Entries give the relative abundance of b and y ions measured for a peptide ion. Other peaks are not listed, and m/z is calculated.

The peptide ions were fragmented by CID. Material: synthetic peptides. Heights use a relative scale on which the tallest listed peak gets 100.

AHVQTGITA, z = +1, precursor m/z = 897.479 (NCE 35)
m/z:308.172 relInt:4 id:b3
m/z:436.230 relInt:9 id:b4
m/z:462.256 relInt:2 id:y5
m/z:537.278 relInt:8 id:b5
m/z:590.314 relInt:8 id:y6
m/z:594.299 relInt:12 id:b6
m/z:689.383 relInt:20 id:y7
m/z:707.383 relInt:100 id:b7
m/z:808.431 relInt:40 id:b8
m/z:826.442 relInt:3 id:y8

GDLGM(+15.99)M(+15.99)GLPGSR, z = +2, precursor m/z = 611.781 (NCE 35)
m/z:173.056 relInt:1 id:b2
m/z:175.119 relInt:1 id:y1
m/z:262.151 relInt:1 id:y2
m/z:286.140 relInt:1 id:b3
m/z:319.172 relInt:2 id:y3
m/z:343.161 relInt:1 id:b4
m/z:367.187 relInt:1 id:y7^2+
m/z:416.225 relInt:100 id:y4
m/z:440.704 relInt:3 id:y8^2+
m/z:469.215 relInt:7 id:y9^2+
m/z:490.197 relInt:3 id:b5
m/z:525.757 relInt:18 id:y10^2+
m/z:529.309 relInt:3 id:y5
m/z:583.271 relInt:1 id:y11^2+
m/z:586.331 relInt:7 id:y6
m/z:637.232 relInt:2 id:b6
m/z:694.253 relInt:2 id:b7
m/z:733.366 relInt:7 id:y7
m/z:807.338 relInt:50 id:b8
m/z:880.402 relInt:2 id:y8
m/z:904.390 relInt:2 id:b9
m/z:937.423 relInt:4 id:y9
m/z:961.412 relInt:1 id:b10
m/z:1048.444 relInt:1 id:b11
m/z:1050.507 relInt:1 id:y10

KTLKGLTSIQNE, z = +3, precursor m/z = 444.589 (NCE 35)
m/z:148.060 relInt:38 id:y1
m/z:172.121 relInt:1 id:b3^2+
m/z:230.150 relInt:1 id:b2
m/z:262.103 relInt:11 id:y2
m/z:321.221 relInt:8 id:b6^2+
m/z:343.234 relInt:4 id:b3
m/z:371.745 relInt:14 id:b7^2+
m/z:390.162 relInt:6 id:y3
m/z:415.261 relInt:7 id:b8^2+
m/z:471.329 relInt:2 id:b4
m/z:471.803 relInt:27 id:b9^2+
m/z:495.267 relInt:1 id:y9^2+
m/z:503.246 relInt:1 id:y4
m/z:528.350 relInt:8 id:b5
m/z:535.832 relInt:98 id:b10^2+
m/z:551.809 relInt:1 id:y10^2+
m/z:590.278 relInt:1 id:y5
m/z:592.854 relInt:100 id:b11^2+
m/z:602.333 relInt:4 id:y11^2+
m/z:641.434 relInt:6 id:b6
m/z:691.326 relInt:1 id:y6
m/z:742.482 relInt:22 id:b7
m/z:804.410 relInt:1 id:y7
m/z:829.514 relInt:1 id:b8
m/z:861.431 relInt:1 id:y8
m/z:942.598 relInt:1 id:b9

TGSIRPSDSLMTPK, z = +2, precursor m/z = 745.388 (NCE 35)
m/z:244.166 relInt:28 id:y2
m/z:246.108 relInt:2 id:b3
m/z:345.213 relInt:12 id:y3
m/z:359.193 relInt:4 id:b4
m/z:396.202 relInt:3 id:y7^2+
m/z:451.222 relInt:2 id:b9^2+
m/z:476.254 relInt:3 id:y4
m/z:488.244 relInt:4 id:y9^2+
m/z:507.764 relInt:5 id:b10^2+
m/z:515.294 relInt:14 id:b5
m/z:566.295 relInt:8 id:y10^2+
m/z:573.285 relInt:9 id:b11^2+
m/z:589.338 relInt:14 id:y5
m/z:612.346 relInt:92 id:b6
m/z:622.837 relInt:75 id:y11^2+
m/z:666.353 relInt:6 id:y12^2+
m/z:676.370 relInt:63 id:y6
m/z:694.864 relInt:6 id:y13^2+
m/z:699.378 relInt:19 id:b7
m/z:814.405 relInt:80 id:b8
m/z:878.429 relInt:2 id:y8
m/z:901.437 relInt:9 id:b9
m/z:975.482 relInt:31 id:y9
m/z:1014.521 relInt:22 id:b10
m/z:1131.583 relInt:5 id:y10
m/z:1145.562 relInt:44 id:b11
m/z:1244.667 relInt:2 id:y11
m/z:1246.610 relInt:100 id:b12
m/z:1343.662 relInt:4 id:b13

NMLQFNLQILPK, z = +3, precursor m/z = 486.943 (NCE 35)
m/z:147.113 relInt:3 id:y1
m/z:179.128 relInt:1 id:y3^2+
m/z:244.166 relInt:5 id:y2
m/z:246.091 relInt:1 id:b2
m/z:356.242 relInt:11 id:y6^2+
m/z:357.250 relInt:7 id:y3
m/z:359.175 relInt:5 id:b3
m/z:413.263 relInt:13 id:y7^2+
m/z:470.334 relInt:49 id:y4
m/z:487.233 relInt:1 id:b4
m/z:550.827 relInt:2 id:y9^2+
m/z:598.392 relInt:2 id:y5
m/z:607.369 relInt:4 id:y10^2+
m/z:634.302 relInt:100 id:b5
m/z:672.889 relInt:5 id:y11^2+
m/z:711.476 relInt:2 id:y6
m/z:748.345 relInt:30 id:b6
m/z:825.519 relInt:5 id:y7
m/z:861.429 relInt:2 id:b7
m/z:972.588 relInt:1 id:y8
m/z:1102.571 relInt:1 id:b9